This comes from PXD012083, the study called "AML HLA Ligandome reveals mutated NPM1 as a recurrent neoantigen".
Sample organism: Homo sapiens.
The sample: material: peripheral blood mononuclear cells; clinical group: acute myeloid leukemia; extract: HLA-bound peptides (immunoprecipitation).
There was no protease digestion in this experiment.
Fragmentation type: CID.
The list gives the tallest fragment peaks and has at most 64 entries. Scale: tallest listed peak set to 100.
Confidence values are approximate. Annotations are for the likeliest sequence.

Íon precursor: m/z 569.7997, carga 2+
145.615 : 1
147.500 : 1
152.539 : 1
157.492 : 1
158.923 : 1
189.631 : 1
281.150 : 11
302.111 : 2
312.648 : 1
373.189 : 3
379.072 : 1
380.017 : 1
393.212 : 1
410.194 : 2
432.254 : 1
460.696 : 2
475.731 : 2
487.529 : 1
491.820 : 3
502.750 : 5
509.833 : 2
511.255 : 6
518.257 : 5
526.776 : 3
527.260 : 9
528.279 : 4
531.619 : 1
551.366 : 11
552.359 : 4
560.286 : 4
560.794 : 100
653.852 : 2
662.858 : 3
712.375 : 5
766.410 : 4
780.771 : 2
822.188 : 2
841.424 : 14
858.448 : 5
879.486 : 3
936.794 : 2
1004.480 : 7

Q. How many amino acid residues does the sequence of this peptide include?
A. 9 residues.

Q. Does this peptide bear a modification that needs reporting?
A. Nope.

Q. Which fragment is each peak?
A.
y2 281.150
b3 373.189
y3 410.194
b8-NH3^2+ 502.750
b8^2+ 511.255
prec-H2O^2+ 560.794
b6-NH3 712.375
y6 766.410
b7-NH3 841.424
b7 858.448
y7 879.486
b8-NH3 1004.480

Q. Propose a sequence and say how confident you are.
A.
1) QMISRIEYV, probability 99%

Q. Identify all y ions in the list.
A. y2, y3, y6 and y7.

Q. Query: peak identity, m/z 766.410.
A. The peak at m/z 766.410 belongs to y6, i.e. the last 6 residues (SRIEYV), charge 1+.

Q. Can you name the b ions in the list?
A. b3, b7 and b8.